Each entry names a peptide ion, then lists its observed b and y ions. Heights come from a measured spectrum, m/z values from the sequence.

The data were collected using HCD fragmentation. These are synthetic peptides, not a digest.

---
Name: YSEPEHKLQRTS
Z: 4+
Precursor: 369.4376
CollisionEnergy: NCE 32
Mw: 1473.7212
ions:
  106.050: 2  # y1
  207.098: 2  # y2
  363.199: 14  # y3
  365.868: 39  # y9 3+
  366.722: 13  # y6 2+
  435.251: 97  # y7 2+
  491.257: 60  # y4
  499.773: 20  # y8 2+
  548.299: 76  # y9 2+
  604.341: 100  # y5
  732.436: 76  # y6
  869.495: 25  # y7
  998.538: 9  # y8

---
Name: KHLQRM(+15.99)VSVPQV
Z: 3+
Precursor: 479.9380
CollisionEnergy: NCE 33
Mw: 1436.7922
ions:
  118.086: 27  # y1
  246.145: 3  # y2
  266.161: 5  # b2
  332.206: 1  # b5 2+
  343.198: 7  # y3
  379.245: 2  # b3
  405.724: 1  # b6 2+
  455.258: 7  # b7 2+
  498.774: 40  # b8 2+
  507.304: 8  # b4
  548.308: 100  # b9 2+
  596.835: 10  # b10 2+
  660.864: 6  # b11 2+
  663.405: 1  # b5
  909.509: 1  # b7
  996.541: 1  # b8
  1095.609: 3  # b9

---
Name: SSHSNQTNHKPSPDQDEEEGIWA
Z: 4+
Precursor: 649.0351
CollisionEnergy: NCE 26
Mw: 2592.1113
ions:
  276.134: 49  # y2
  312.130: 2  # b3
  389.218: 1  # y3
  399.162: 1  # b4
  497.210: 2  # b9 2+
  506.562: 2  # b14 3+
  549.249: 1  # b15 3+
  561.258: 3  # b10 2+
  587.591: 4  # b16 3+
  630.605: 4  # b17 3+
  641.264: 1  # b6
  653.300: 3  # b12 2+
  673.619: 12  # b18 3+
  716.634: 13  # b19 3+
  735.641: 85  # b20 3+
  742.311: 1  # b7
  759.340: 5  # b14 2+
  761.337: 2  # y20 3+
  773.335: 15  # b21 3+
  823.369: 2  # b15 2+
  835.362: 1  # b22 3+
  836.034: 1  # y22 3+
  856.354: 1  # b8
  880.883: 5  # b16 2+
  945.404: 7  # b17 2+
  993.413: 1  # b9
  1009.925: 6  # b18 2+
  1074.447: 4  # b19 2+
  1102.957: 100  # b20 2+
  1121.508: 1  # b10
  1159.499: 4  # b21 2+

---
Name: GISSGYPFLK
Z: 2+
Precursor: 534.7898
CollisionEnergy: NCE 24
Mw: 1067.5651
ions:
  147.113: 4  # y1
  171.113: 30  # b2
  258.145: 9  # b3
  260.197: 2  # y2
  345.177: 1  # b4
  402.198: 1  # b5
  406.221: 2  # y7 2+
  407.265: 1  # y3
  449.737: 13  # y8 2+
  504.318: 15  # y4
  506.279: 1  # y9 2+
  565.262: 1  # b6
  667.381: 6  # y5
  724.403: 25  # y6
  809.383: 1  # b8
  811.435: 23  # y7
  898.467: 100  # y8
  922.467: 1  # b9

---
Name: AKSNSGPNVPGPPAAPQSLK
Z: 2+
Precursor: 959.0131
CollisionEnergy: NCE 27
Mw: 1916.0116
ions:
  147.113: 1  # y1
  200.139: 1  # b2
  260.197: 2  # y2
  347.229: 3  # y3
  401.214: 2  # b4
  475.287: 1  # y4
  488.246: 3  # b5
  545.268: 4  # b6
  572.340: 23  # y5
  643.377: 7  # y6
  756.363: 5  # b8
  785.902: 1  # b17 2+
  811.467: 2  # y8
  815.931: 2  # y17 2+
  829.418: 2  # b18 2+
  855.432: 49  # b9
  859.447: 4  # y18 2+
  885.960: 4  # b19 2+
  908.520: 11  # y9
  923.495: 2  # y19 2+
  952.485: 1  # b10
  965.541: 5  # y10
  1009.506: 6  # b11
  1062.594: 100  # y11
  1161.663: 5  # y12
  1274.649: 5  # b14
  1345.686: 16  # b15
  1372.758: 8  # y14
  1429.780: 5  # y15
  1516.812: 2  # y16
  1570.797: 1  # b17

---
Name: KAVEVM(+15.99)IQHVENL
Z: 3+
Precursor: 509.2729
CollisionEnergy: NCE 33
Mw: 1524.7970
ions:
  132.102: 100  # y1
  200.139: 20  # b2
  246.145: 15  # y2
  299.208: 17  # b3
  337.681: 12  # b6 2+
  394.223: 2  # b7 2+
  428.250: 30  # b4
  526.781: 86  # b9 2+
  576.316: 28  # b10 2+
  611.315: 4  # y5
  640.837: 78  # b11 2+
  674.354: 19  # b6
  697.858: 34  # b12 2+
  699.358: 15  # y12 2+
  787.438: 8  # b7
  915.497: 18  # b8
  1052.556: 5  # b9

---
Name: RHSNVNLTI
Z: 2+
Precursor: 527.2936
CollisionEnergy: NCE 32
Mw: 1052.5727
ions:
  132.102: 11  # y1
  233.150: 33  # y2
  248.125: 5  # b4 2+
  294.167: 6  # b2
  297.659: 14  # b5 2+
  346.234: 1  # y3
  354.680: 100  # b6 2+
  381.199: 4  # b3
  411.222: 31  # b7 2+
  461.746: 13  # b8 2+
  495.242: 16  # b4
  594.311: 22  # b5
  708.354: 67  # b6
  821.438: 38  # b7
  922.485: 7  # b8

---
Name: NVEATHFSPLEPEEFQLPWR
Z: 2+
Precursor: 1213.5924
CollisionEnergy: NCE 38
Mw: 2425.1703
ions:
  175.119: 63  # y1
  214.119: 87  # b2
  343.161: 60  # b3
  414.198: 31  # b4
  458.251: 85  # y3
  515.246: 34  # b5
  571.335: 31  # y4
  652.305: 29  # b6
  799.373: 33  # b7
  846.462: 33  # y6
  975.505: 38  # y7
  1201.600: 100  # y9
  1330.643: 21  # y10
  1540.779: 45  # y12
  1627.812: 40  # y13

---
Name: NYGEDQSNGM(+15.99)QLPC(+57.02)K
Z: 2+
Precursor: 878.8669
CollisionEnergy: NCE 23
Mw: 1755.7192
ions:
  147.113: 4  # y1
  278.114: 13  # b2
  307.143: 4  # y2
  335.135: 2  # b3
  404.196: 100  # y3
  464.178: 7  # b4
  517.280: 11  # y4
  579.205: 7  # b5
  645.339: 5  # y5
  647.282: 1  # y11 2+
  707.263: 5  # b6
  740.314: 14  # y13 2+
  792.374: 2  # y6
  794.295: 2  # b7
  821.845: 12  # y14 2+
  849.396: 8  # y7
  908.338: 2  # b8
  963.439: 9  # y8
  1050.471: 15  # y9
  1178.529: 7  # y10
  1240.453: 4  # b11
  1293.556: 7  # y11
  1353.538: 19  # b12
  1422.599: 2  # y12
  1479.620: 7  # y13

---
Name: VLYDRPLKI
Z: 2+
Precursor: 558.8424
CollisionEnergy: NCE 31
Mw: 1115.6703
ions:
  132.102: 4  # y1
  213.160: 21  # b2
  260.197: 6  # y2
  452.766: 12  # y7 2+
  470.334: 2  # y4
  509.308: 15  # y8 2+
  626.435: 9  # y5
  647.351: 4  # b5
  741.462: 17  # y6
  857.488: 9  # b7
  904.525: 100  # y7
  985.583: 6  # b8
  1017.609: 23  # y8

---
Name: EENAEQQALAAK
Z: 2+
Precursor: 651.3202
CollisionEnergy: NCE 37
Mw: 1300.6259
ions:
  147.113: 50  # y1
  218.150: 68  # y2
  259.092: 39  # b2
  289.187: 100  # y3
  365.216: 1  # y7 2+
  373.135: 18  # b3
  402.271: 55  # y4
  444.173: 7  # b4
  473.308: 56  # y5
  573.215: 2  # b5
  601.367: 28  # y6
  701.274: 1  # b6
  729.425: 30  # y7
  829.332: 1  # b7
  858.468: 31  # y8
  900.369: 1  # b8
  929.505: 14  # y9
  1043.548: 11  # y10
  1172.591: 1  # y11

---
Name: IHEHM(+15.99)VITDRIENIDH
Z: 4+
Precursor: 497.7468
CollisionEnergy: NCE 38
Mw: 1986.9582
ions:
  156.077: 100  # y1
  251.150: 19  # b2
  259.130: 10  # b4 2+
  271.104: 31  # y2
  332.647: 16  # b5 2+
  380.193: 13  # b3
  382.181: 3  # b6 2+
  384.188: 3  # y3
  448.733: 5  # y7 2+
  489.247: 5  # b8 2+
  498.231: 4  # y4
  506.246: 3  # y8 2+
  517.252: 16  # b4
  536.931: 1  # y13 3+
  556.770: 18  # y9 2+
  613.312: 12  # y10 2+
  627.273: 2  # y5
  662.846: 5  # y11 2+
  664.287: 4  # b5
  736.364: 1  # y12 2+
  740.357: 1  # y6
  763.356: 2  # b6
  802.896: 1  # b13 2+
  896.458: 1  # y7
  1011.485: 1  # y8
  1112.533: 3  # y9
  1225.617: 2  # y10
  1324.686: 1  # y11

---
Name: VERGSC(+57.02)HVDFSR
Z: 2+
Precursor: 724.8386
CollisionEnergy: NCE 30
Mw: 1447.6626
ions:
  175.119: 21  # y1
  385.219: 7  # b3
  409.219: 100  # y3
  520.733: 18  # b9 2+
  524.246: 6  # y4
  594.267: 14  # b10 2+
  610.783: 47  # y10 2+
  623.315: 6  # y5
  760.374: 6  # y6
  1040.458: 98  # b9
  1064.458: 19  # y9